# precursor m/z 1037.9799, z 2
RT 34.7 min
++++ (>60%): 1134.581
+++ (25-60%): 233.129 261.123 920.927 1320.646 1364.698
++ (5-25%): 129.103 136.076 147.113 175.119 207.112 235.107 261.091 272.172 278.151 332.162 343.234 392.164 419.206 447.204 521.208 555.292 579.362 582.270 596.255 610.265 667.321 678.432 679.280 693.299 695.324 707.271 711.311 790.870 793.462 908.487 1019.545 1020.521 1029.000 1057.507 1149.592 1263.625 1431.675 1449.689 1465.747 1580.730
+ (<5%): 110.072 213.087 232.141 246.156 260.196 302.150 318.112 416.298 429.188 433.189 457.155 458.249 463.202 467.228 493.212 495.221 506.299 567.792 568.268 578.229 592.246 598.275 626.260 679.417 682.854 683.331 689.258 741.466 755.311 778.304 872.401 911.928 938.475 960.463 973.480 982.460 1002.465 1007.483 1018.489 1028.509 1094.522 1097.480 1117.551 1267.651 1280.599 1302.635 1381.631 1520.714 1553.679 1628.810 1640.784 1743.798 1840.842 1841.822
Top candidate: AYPYMEGEPEDDVYLKR [99%]
Elemental formula: C93H135N21O31S | Precursor mass error: +4.8 ppm | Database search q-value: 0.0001 | Protein: Large ribosomal subunit protein uL1m (MRPL1, Q9BYD6) | Location: 74-90 | Organism: Homo sapiens | Order not fixed by the main ion series: P9-E10, L15-K16
Annotated peaks: y9+ = 1134.58; internal YP = 261.12; y11+ = 1320.65; y15++ = 920.93; internal YP-CO = 233.13; y12+ = 1449.69; internal PYME = 521.21; internal PYMEGE = 707.27; y13+ = 1580.73; y1+ = 175.12; Y immonium = 136.08; internal PYM = 392.16; y5+ = 678.43; y6+ = 793.46; a2+ = 207.11; y10+ = 1263.63; b3+ = 332.16; y13++ = 790.87; y7+ = 908.49; b2+ = 235.11; internal ME = 261.09; y4+ = 579.36; y12-H2O+ = 1431.68; internal PYMEG = 578.23; y15+ = 1840.84; y14+ = 1743.80; y9++ = 567.79; y3+ = 416.30; y15-H2O++ = 911.93; y14++ = 872.40; y16++ = 1002.47; b4+ = 495.22; internal MEG = 318.11; y9-NH3+ = 1117.55; internal PEDD = 457.16; a5+ = 598.28; a4+ = 467.23; y11-H2O+ = 1302.64; b6+ = 755.31; b5+ = 626.26

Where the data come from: Source organism: Homo sapiens. Conditions of this sample: strain: HEK293T; material: cells; treatment: bait: NME4. The proteins were cleaved with trypsin. The peptide ions were fragmented by HCD; the mass spectrometer was Q Exactive HF.